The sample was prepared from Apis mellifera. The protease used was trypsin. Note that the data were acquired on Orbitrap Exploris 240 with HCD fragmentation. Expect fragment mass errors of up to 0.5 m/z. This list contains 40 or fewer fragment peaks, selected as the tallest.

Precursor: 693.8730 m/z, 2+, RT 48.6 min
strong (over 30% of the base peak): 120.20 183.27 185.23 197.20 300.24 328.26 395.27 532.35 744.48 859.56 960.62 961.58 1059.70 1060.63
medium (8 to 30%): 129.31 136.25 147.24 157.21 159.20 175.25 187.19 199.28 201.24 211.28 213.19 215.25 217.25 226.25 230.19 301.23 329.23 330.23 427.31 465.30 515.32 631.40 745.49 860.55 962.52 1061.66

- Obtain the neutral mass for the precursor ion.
  1385.731 Da, from (m/z − 1.00728) × 2.

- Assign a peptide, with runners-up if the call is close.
  (+42.01)-TAIVTDLVHGYR (prob. 99%)

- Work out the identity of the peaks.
  136.25 = imm. Y | 157.21 = y1-H2O | 175.25 = y1 | 187.19 = a2 | 197.20 = b2-H2O | 215.25 = b2 | 300.24 = a3 | 328.26 = b3 | 395.27 = y3 | 427.31 = b4 | 515.32 = y4-NH3 | 532.35 = y4 | 631.40 = y5 | 744.48 = y6 | 745.49 = y6 iso1 | 859.56 = y7 | 860.55 = y7 iso1 | 960.62 = y8 | 961.58 = y8 iso1 | 1059.70 = y9 | 1060.63 = y9 iso1